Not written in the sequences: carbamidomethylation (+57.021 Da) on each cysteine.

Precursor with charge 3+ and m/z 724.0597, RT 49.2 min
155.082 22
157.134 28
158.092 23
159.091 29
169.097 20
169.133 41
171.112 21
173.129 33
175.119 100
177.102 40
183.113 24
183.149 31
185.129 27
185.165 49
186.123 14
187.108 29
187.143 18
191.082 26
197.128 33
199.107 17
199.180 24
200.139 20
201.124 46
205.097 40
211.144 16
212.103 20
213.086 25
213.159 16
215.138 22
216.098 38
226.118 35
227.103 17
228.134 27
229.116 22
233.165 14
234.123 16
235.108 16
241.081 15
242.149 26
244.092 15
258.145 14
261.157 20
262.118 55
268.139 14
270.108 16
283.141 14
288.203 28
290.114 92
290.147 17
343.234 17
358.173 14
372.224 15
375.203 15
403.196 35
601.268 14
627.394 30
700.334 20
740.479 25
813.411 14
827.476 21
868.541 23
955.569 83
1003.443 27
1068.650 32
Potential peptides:
* NFLAGDK[+27.9949]DNVISQIQRPVK (40%)
* [+27.9949]-NFLAGDKDNVISQIQRPVK (40%)
The doubt is over which residue is modified.
Observed mass: 2169.157 Da
Peaks accounted for under the best match:
155.082 22 ?
157.134 28 ?
158.092 23 ?
159.091 29 ?
169.097 20 ?
169.133 41 ?
171.112 21 ?
173.129 33 ?
175.119 100 ?
177.102 40 ?
183.113 24 ?
183.149 31 ?
185.129 27 ?
185.165 49 ?
186.123 14 ?
187.108 29 ?
187.143 18 ?
191.082 26 ?
197.128 33 ?
199.107 17 ?
199.180 24 ?
200.139 20 ?
201.124 46 ?
205.097 40 ?
211.144 16 ?
212.103 20 ?
213.086 25 ?
213.159 16 ?
215.138 22 ?
216.098 38 ?
226.118 35 ?
227.103 17 ?
228.134 27 ?
229.116 22 ?
233.165 14 ?
234.123 16 a(2)
235.108 16 ?
241.081 15 ?
242.149 26 internal-LAG
244.092 15 internal-AGD
258.145 14 ?
261.157 20 ?
262.118 55 b(2)
268.139 14 ?
270.108 16 ?
283.141 14 ?
288.203 28 ?
290.114 92 ?
290.147 17 ?
343.234 17 y(3)
358.173 14 b(3)-NH3
372.224 15 ?
375.203 15 b(3)
403.196 35 ?
601.268 14 b(6)-NH3
627.394 30 y(5)
700.334 20 ?
740.479 25 y(6)
813.411 14 ?
827.476 21 ?
868.541 23 y(7)
955.569 83 y(8)
1003.443 27 b(9)
1068.650 32 y(9)

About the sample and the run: For digestion, trypsin was used. The method of fragmentation was HCD.